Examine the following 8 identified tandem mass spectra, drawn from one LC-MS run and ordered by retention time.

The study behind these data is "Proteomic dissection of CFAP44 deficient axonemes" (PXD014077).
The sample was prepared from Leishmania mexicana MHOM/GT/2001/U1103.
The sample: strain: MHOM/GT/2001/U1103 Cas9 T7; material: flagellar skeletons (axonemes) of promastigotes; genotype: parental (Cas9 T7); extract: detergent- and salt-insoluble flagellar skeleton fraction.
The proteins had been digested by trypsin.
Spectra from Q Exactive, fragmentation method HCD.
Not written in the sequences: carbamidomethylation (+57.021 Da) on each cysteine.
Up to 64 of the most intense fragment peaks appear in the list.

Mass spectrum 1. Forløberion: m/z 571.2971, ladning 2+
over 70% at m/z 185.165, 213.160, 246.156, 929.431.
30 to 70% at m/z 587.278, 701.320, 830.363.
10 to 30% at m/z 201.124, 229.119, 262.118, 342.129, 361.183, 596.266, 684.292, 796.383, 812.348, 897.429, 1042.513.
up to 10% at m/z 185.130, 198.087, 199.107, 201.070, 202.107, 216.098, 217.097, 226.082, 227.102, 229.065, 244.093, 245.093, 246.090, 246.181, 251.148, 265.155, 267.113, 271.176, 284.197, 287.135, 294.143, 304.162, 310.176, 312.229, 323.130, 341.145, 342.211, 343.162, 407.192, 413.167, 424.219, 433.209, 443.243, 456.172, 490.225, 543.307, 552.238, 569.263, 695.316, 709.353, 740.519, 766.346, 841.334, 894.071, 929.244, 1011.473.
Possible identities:
1. VLVENPEDAR (confident, 99%)
Precursor error: +1.9 ppm
Order not fixed by the main ion series: A9-R10
Annotation: 246.156 is y2, 185.165 is a2, 929.431 is y8, 213.160 is b2, 587.278 is y5, 830.363 is y7, 701.320 is y6, 229.119 is internal VE, 684.292 is y6-17, 342.129 is internal PED, 812.348 is y7-18, 201.124 is internal VE-28, 361.183 is y3, 1042.513 is y9, 343.162 is internal VEN, 227.102 is internal PE, 294.143 is y5^2+, 244.093 is internal EN, 569.263 is y5-18, 413.167 is internal PEDA, 312.229 is b3, 226.082 is internal EN-18, 456.172 is internal NPED, 216.098 is internal EN-28, 199.107 is internal PE-28, 341.145 is internal ENP, 490.225 is y4

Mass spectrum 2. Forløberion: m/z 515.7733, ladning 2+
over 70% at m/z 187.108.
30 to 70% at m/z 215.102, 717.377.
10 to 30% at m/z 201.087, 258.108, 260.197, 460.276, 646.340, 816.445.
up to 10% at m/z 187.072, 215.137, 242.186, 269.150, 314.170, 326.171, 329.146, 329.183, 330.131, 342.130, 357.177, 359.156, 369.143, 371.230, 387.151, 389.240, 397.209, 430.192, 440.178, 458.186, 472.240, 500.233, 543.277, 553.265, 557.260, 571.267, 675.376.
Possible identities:
1. DVVAGEAELK (confident, 99%)
Precursor error: -2.1 ppm
Order not fixed by the main ion series: D1-V2, G5-E6, L9-K10
Annotation: 187.108 is a2, 215.102 is b2, 717.377 is y7, 646.340 is y6, 258.108 is internal AGE, 260.197 is y2, 816.445 is y8, 201.087 is internal EA, 460.276 is y4, 314.170 is b3, 387.151 is internal GEAE, 329.146 is internal AGEA, 371.230 is y3-18, 187.072 is internal GE, 389.240 is y3, 571.267 is b6, 330.131 is internal EAE, 543.277 is a6, 242.186 is y2-18, 357.177 is internal VAGE, 553.265 is b6-18

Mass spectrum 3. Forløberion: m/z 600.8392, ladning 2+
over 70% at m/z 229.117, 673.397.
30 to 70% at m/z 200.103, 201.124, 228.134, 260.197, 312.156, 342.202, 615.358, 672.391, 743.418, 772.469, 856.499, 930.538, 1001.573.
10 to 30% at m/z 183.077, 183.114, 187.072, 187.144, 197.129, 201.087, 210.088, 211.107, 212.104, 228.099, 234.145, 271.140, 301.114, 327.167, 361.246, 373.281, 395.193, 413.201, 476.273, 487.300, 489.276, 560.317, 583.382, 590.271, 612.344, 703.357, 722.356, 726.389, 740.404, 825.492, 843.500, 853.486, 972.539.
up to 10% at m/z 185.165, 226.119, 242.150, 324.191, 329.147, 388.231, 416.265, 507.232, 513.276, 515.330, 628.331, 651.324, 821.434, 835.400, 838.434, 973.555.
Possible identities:
1. AQASAVLAGVSAR (confident, 99%)
Precursor error: +1.3 ppm
Order not fixed by the main ion series: A1-Q2, G9-R13
Annotation: 673.397 is y7, 1001.573 is y11, 200.103 is b2, 228.134 is internal AGV, 772.469 is y8, 930.538 is y10, 843.500 is y9, 560.317 is y6, 183.077 is b2-17, 489.276 is y5, 271.140 is b3, 825.492 is y9-18, 242.150 is internal LAG

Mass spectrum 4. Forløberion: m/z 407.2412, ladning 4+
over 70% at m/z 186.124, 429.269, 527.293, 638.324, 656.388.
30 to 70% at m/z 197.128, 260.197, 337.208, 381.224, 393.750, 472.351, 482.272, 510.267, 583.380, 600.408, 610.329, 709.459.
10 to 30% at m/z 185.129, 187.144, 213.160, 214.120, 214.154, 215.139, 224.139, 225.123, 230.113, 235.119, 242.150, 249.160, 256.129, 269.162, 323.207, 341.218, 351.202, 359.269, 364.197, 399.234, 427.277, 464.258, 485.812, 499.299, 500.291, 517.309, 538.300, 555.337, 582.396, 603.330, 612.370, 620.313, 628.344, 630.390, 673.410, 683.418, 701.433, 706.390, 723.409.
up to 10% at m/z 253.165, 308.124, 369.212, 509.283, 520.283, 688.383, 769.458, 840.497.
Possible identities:
1. ELREQLAITQLRR (fairly confident, 90%)
Precursor error: -1.0 ppm
Order not fixed by the main ion series: E1-R3, E4-Q5, T9-R13
Annotation: 429.269 is y7^2+, 527.293 is internal LREQ, 638.324 is b5-18, 656.388 is y5-17, 393.750 is y6^2+, 381.224 is b3-18, 337.208 is y5^2+, 510.267 is b4-18, 555.337 is y4-17, 215.139 is a2, 485.812 is y8^2+, 673.410 is y5, 225.123 is b2-18, 427.277 is y3-17, 499.299 is internal TQLR, 256.129 is b4-17^2+, 399.234 is b3, 840.497 is y7-17

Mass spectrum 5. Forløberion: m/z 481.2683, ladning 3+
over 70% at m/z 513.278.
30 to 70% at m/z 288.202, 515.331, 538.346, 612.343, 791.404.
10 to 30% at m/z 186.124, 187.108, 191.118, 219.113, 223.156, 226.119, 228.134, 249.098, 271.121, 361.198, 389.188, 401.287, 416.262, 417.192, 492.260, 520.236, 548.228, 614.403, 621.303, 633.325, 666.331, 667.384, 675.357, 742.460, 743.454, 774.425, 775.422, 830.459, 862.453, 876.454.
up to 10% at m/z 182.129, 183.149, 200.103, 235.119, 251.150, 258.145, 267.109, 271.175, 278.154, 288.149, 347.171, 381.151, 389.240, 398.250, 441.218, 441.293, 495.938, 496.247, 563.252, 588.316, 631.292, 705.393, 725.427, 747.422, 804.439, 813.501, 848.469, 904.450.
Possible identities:
1. RQLDVYEHILR (confident, 99%)
Precursor error: -0.5 ppm
Order not fixed by the main ion series: R1-L3, L10-R11
Annotation: 513.278 is b4, 538.346 is y4, 612.343 is b5, 288.202 is y2, 876.454 is a7, 401.287 is y3, 667.384 is y5, 191.118 is b3-17^2+, 830.459 is y6, 904.450 is b7, 398.250 is b3, 271.175 is y2-17, 496.247 is b4-17

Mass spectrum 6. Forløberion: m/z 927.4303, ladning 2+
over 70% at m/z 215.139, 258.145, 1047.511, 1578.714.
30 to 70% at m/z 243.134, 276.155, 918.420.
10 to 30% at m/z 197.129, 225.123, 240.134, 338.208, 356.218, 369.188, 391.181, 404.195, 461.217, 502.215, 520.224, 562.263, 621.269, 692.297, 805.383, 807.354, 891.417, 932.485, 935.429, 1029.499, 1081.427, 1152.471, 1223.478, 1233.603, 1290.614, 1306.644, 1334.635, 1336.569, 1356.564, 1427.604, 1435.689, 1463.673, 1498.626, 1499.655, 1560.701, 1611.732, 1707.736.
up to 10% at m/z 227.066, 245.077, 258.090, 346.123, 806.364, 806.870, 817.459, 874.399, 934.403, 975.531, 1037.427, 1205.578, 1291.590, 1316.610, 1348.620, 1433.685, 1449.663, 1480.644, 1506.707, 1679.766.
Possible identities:
1. ELLAAYRDDWTEDEK (confident, 99%)
Precursor error: -1.0 ppm
Order not fixed by the main ion series: E1-L2, Y6-R7
Annotation: 215.139 is a2, 1578.714 is b13, 258.145 is y2-18, 1047.511 is b9, 243.134 is b2, 276.155 is y2, 918.420 is prec-18^2+, 391.181 is y3, 1498.626 is y12, 1463.673 is b12, 1427.604 is y11, 1435.689 is a12, 356.218 is b3, 1233.603 is b10, 1611.732 is y13, 1029.499 is b9-18, 621.269 is y5, 338.208 is b3-18, 1707.736 is b14, 1306.644 is a11, 807.354 is y6, 520.224 is y4, 1560.701 is b13-18, 1356.564 is y10, 502.215 is y4-18, 1334.635 is b11, 932.485 is b8, 225.123 is b2-18, 1316.610 is b11-18, 817.459 is b7, 1480.644 is y12-18, 806.870 is y13^2+ 13C, 346.123 is internal TED, 806.364 is y13^2+, 245.077 is internal ED, 227.066 is internal ED-18

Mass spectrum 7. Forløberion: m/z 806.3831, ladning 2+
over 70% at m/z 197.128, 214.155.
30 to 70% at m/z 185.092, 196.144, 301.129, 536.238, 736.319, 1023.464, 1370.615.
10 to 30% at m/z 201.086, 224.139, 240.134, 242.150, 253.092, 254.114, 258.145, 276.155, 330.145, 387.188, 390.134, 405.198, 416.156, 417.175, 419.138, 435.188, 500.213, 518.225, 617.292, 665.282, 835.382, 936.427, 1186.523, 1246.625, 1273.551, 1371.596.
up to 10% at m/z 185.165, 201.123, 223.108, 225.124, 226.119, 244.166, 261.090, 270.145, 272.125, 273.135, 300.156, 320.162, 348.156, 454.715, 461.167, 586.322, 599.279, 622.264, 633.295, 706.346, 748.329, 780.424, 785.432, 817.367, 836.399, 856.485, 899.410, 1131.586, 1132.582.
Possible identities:
1. QLPSYSTVAEMEEK (confident, 99%)
Precursor error: +1.2 ppm
Order not fixed by the main ion series: Q1-L2, E13-K14
Annotation: 214.155 is a2, 736.319 is y6, 1023.464 is y9, 536.238 is y4, 1370.615 is y12, 185.092 is internal PS, 258.145 is y2-18, 1273.551 is y11, 224.139 is b2-18, 835.382 is y7, 665.282 is y5, 330.145 is internal PSY-18, 276.155 is y2, 518.225 is y4-18, 1186.523 is y10, 242.150 is b2, 936.427 is y8, 387.188 is y3-18, 405.198 is y3, 435.188 is internal PSYS, 201.086 is internal AE, 390.134 is internal EME, 348.156 is internal PSY, 261.090 is internal EM, 225.124 is b2-17, 817.367 is y7-18, 300.156 is internal VAE, 461.167 is internal AEME, 201.123 is internal TV

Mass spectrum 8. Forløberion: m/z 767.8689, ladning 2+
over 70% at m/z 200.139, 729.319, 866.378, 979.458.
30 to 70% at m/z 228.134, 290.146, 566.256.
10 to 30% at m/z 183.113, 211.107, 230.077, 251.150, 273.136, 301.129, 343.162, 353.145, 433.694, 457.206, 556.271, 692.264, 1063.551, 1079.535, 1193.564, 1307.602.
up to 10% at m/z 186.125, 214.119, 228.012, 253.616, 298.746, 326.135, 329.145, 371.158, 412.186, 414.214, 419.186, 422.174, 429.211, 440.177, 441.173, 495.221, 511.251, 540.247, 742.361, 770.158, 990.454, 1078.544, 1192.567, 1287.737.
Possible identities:
1. NLDNVLHYFEDR (confident, 99%)
Precursor error: +1.3 ppm
Order not fixed by the main ion series: N1-L2, D11-R12
Annotation: 200.139 is a2, 866.378 is y6, 979.458 is y7, 729.319 is y5, 228.134 is b2, 290.146 is y2, 566.256 is y4, 1307.602 is y10, 230.077 is internal DN, 343.162 is b3, 251.150 is internal LH, 457.206 is b4, 556.271 is b5, 211.107 is b2-17, 301.129 is internal HY, 273.136 is internal HY-28, 433.694 is y6^2+, 329.145 is internal DNV, 1192.567 is y9, 186.125 is internal NV-28, 326.135 is b3-17, 419.186 is y3, 1078.544 is y8, 440.177 is b4-17, 414.214 is internal LHY, 214.119 is internal NV, 429.211 is a4